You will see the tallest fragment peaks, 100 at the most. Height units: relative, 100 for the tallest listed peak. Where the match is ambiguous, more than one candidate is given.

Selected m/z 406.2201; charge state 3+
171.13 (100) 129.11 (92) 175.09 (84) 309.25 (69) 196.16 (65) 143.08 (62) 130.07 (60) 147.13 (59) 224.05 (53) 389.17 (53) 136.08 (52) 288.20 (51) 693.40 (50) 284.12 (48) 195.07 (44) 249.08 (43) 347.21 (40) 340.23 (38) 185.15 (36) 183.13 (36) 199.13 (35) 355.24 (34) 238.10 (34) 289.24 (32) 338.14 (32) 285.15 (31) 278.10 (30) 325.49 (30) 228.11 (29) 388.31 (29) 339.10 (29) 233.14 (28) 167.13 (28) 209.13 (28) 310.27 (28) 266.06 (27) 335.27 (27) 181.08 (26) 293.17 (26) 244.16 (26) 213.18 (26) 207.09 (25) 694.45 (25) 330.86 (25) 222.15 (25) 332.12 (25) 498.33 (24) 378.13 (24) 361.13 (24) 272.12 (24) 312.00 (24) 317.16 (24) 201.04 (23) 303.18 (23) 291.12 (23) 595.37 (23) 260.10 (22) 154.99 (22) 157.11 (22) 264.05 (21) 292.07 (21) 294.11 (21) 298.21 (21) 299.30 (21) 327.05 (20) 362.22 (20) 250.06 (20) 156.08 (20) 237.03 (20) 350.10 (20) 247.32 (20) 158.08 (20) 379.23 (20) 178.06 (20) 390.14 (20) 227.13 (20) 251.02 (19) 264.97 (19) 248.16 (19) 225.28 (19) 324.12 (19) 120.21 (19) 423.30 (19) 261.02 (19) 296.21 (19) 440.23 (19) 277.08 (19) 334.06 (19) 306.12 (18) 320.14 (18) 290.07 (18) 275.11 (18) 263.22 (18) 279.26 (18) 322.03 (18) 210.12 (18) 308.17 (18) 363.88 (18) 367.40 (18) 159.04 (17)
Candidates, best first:
#1 VVAGVAT[Phospho]ALAHK | 98%
Bonds covered: 5 of 11
Order not shown by the fragments: A3-A6, T7-L9
Explained peaks: y1 147.13, y2 284.12, y3 355.24, b2 199.13, b6^2+ 249.08, y1-H2O 129.11, a2 171.13

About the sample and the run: Species: Mus musculus. The peptides were measured on Orbitrap Fusion Lumos. MS2 resolution: low (0.5 m/z tolerance).